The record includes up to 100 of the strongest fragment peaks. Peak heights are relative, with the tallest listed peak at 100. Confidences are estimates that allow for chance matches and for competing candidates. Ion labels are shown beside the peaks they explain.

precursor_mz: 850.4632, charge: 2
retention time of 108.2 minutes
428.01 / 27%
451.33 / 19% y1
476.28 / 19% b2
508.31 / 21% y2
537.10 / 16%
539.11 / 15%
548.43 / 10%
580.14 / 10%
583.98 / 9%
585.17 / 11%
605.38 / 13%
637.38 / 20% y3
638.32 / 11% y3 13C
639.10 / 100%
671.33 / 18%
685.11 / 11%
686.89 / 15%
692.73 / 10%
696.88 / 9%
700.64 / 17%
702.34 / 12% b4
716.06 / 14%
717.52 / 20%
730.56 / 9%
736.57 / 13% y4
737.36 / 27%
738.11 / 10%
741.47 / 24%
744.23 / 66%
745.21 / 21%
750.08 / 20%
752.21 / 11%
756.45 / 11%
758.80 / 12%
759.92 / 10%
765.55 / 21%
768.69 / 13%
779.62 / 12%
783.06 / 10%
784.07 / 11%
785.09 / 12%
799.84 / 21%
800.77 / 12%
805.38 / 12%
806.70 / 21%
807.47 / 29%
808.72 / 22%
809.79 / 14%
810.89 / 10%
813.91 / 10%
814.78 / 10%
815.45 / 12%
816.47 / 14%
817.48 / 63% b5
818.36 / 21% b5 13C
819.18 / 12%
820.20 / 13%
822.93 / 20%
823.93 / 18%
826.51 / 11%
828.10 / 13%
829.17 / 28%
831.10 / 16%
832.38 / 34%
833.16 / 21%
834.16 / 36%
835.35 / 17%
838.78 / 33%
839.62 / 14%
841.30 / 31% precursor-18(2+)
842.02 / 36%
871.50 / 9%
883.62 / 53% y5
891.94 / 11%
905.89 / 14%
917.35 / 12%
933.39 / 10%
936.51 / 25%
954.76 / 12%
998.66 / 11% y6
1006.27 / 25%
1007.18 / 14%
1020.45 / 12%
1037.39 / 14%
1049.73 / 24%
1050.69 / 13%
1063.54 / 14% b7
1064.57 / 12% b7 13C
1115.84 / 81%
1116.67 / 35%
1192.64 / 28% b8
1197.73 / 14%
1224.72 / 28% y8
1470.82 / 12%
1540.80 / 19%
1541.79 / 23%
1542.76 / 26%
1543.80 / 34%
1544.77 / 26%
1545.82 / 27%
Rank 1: [TMTpro]-GNPEDFVEGK[TMTpro]
Certainty: 0.99
Runners-up: n/a
Mods: a TMTpro tag on the N-terminus and a TMTpro tag on K10
Error: +2.6 ppm
Explained intensity: 19%
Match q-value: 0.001

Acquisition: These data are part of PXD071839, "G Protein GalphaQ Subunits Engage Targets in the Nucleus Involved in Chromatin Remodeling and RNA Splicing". The sample material stems from Homo sapiens. The sample was digested using trypsin. The instrument in this experiment was Orbitrap Fusion; ions were fragmented by CID. The fragment scans are low resolution (about ±0.5 m/z).